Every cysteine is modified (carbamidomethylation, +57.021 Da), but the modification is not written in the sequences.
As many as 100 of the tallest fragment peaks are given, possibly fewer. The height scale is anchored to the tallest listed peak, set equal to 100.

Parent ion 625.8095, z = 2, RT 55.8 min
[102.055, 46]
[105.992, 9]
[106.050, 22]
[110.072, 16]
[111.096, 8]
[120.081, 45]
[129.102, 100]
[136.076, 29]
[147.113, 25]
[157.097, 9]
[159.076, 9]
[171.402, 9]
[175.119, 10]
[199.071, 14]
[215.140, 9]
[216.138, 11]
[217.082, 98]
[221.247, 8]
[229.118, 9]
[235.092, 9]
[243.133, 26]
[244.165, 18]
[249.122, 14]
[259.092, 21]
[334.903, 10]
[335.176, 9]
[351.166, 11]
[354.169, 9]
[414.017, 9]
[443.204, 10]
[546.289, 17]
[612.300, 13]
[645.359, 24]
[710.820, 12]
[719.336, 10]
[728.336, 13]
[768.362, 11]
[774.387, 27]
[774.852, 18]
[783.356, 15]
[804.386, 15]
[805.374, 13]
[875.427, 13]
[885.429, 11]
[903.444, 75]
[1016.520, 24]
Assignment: SKGSSVVEEIES (0.99)
Formula: C51H87N13O23
Monoisotopic mass: 1249.6038 Da
Bonds covered: 8 of 11
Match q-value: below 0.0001
Species: Bacillus atrophaeus
Precursor neutral mass: 1249.604 Da
Annotated peaks: 106.050 y1, 235.092 y2, 804.386 y7, 216.138 b2, 546.289 b6, 645.359 b7, 774.387 b8, 903.444 b9, 1016.520 b10, 217.082 y2-H2O, 885.429 b9-H2O, 102.055 imm. E

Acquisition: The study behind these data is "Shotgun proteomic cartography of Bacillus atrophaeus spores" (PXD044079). The origin of the sample is Bacillus atrophaeus ATCC 9372. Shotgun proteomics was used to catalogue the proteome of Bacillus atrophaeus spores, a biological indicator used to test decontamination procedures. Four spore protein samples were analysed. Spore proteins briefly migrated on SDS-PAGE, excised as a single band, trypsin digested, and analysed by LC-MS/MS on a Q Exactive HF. The sample: strain: ATCC 9372; material: spores; extract: SDS-PAGE single band, trypsin digest. Digestion protease: trypsin. Which instrument? Q Exactive HF.